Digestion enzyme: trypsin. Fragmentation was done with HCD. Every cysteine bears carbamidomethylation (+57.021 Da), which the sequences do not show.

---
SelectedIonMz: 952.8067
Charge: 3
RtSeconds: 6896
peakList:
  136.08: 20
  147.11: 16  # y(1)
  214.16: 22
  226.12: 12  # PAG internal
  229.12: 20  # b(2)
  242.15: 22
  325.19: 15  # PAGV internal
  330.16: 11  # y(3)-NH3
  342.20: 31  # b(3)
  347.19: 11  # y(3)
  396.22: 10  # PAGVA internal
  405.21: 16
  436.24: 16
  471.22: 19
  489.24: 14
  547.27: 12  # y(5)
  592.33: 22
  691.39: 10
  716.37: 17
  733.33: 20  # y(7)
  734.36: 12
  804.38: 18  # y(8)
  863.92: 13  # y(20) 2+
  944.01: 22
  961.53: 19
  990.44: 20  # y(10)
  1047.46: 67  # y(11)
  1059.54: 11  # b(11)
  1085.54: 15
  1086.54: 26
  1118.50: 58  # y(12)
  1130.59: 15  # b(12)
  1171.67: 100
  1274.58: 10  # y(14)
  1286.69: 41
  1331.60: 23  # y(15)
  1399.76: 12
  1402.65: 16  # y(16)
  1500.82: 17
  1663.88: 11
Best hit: DLLVNFSAGAAAPAGVAGGVAGGEAGEAEAEK (fairly confident, 90%)
Modifications: none | Formula: C122H194N34O45 | Error: +1.6 ppm | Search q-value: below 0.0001 | Precursor neutral mass: 2855.398 Da